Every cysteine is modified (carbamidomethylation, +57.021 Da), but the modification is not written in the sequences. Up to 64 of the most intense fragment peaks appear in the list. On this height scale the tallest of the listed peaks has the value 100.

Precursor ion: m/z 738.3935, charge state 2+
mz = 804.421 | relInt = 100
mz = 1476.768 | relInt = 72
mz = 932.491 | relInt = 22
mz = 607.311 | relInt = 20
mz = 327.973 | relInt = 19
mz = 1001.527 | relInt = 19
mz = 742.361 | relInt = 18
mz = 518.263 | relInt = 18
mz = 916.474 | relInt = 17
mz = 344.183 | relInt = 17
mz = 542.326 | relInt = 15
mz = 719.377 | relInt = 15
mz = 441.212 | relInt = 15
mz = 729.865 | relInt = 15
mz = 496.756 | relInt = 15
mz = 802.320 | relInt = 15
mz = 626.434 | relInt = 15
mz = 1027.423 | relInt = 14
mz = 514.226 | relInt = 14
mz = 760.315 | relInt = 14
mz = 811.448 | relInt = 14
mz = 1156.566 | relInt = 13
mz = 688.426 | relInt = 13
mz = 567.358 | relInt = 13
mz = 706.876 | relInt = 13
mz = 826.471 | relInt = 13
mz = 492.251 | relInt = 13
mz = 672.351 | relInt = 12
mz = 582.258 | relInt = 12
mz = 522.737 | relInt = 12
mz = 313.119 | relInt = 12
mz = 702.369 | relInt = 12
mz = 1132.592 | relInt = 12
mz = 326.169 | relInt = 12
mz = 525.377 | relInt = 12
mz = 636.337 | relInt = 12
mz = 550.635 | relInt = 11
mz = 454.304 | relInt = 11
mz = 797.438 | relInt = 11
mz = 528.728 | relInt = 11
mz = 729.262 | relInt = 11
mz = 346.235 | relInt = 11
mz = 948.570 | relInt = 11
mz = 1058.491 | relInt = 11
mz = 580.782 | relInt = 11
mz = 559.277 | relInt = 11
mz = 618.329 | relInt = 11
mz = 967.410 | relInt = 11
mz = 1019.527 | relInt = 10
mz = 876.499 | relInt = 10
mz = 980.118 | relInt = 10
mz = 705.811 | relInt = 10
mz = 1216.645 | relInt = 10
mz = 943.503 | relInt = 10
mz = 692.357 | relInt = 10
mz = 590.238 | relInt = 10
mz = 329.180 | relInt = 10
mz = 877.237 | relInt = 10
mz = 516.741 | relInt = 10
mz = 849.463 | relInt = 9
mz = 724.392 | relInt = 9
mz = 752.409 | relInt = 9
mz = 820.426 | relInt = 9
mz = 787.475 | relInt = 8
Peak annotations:
mz,ion
542.326,y5
804.421,y7 +DF
932.491,y8 +Q
1019.527,y9 +S
1132.592,y10 +L
344.183,b3 +LET
672.351,b6 +LSQ
329.180,y3-NH3
326.169,b3-H2O
729.865,p-NH3++
Proposed sequence: LETLSQDFPVQAK [strong, 90%]
Molecular formula: C66H106N16O22
Error: +3.9 ppm
Explained intensity: 24%
Bonds covered: 5 of 12
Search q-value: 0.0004

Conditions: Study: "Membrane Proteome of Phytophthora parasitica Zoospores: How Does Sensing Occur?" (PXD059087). Sample origin: Phytophthora nicotianae. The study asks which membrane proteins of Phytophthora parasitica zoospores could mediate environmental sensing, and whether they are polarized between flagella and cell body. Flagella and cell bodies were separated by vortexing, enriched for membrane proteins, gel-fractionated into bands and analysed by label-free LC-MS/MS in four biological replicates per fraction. Sample conditions: material: zoospore flagella membrane fraction; time: zoospore stage; medium: V8 liquid medium, then 2% water agar for 7 days, zoospores released in water; extract: membrane-enriched (Mem-PER), SDS-PAGE gel band in-gel tryptic digest. Protein cleavage by trypsin. Mass spectrometer: timsTOF Pro.